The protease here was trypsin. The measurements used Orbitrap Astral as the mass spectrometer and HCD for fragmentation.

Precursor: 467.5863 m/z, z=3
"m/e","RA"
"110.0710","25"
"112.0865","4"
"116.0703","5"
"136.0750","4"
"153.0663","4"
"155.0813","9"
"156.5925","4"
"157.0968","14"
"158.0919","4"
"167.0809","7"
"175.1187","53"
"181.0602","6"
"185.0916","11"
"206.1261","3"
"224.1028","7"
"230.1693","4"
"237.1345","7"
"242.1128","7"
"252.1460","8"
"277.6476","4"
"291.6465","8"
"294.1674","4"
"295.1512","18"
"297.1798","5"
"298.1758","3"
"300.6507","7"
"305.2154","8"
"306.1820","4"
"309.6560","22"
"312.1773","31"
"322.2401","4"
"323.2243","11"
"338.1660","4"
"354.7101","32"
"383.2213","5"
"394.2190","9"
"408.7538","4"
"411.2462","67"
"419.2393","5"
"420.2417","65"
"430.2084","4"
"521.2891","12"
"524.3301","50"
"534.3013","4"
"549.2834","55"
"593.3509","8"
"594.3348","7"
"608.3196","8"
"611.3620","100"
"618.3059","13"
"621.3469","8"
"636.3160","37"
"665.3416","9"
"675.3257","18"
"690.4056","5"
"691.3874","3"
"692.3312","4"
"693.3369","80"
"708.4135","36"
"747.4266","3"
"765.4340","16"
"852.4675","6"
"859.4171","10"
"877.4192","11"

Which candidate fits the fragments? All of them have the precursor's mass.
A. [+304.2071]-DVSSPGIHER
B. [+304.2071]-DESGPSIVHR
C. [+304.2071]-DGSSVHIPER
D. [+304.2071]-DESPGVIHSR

Candidate B: [+304.2071]-DESGPSIVHR.

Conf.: 0.99
Peak assignments: 175.1187 y1, 312.1773 y2, 156.5925 y2^2+, 411.2462 y3, 206.1261 y3^2+, 524.3301 y4, 611.3620 y5, 306.1820 y5^2+, 708.4135 y6, 354.7101 y6^2+, 765.4340 y7, 383.2213 y7^2+, 852.4675 y8, 420.2417 b1, 549.2834 b2, 636.3160 b3, 693.3369 b4, 877.4192 b6, 158.0919 y1-NH3, 294.1674 y2-H2O, 295.1512 y2-NH3, 394.2190 y3-NH3, 593.3509 y5-H2O, 594.3348 y5-NH3, 297.1798 y5-H2O^2+, 690.4056 y6-H2O, 691.3874 y6-NH3, 747.4266 y7-H2O, 618.3059 b3-H2O, 675.3257 b4-H2O, 859.4171 b6-H2O, 521.2891 a2, 608.3196 a3, 665.3416 a4, 155.0813 int(GP), 157.0968 int(PS-CO), 167.0809 int(PS-H2O), 185.0916 int(PS), 224.1028 int(SGP-H2O), 237.1345 int(VH), 242.1128 int(SGP), 298.1758 int(PSI), 534.3013 int(PSIVH), 110.0710 imm. H, 112.0865 imm. R-NH3, 305.2154 tag ion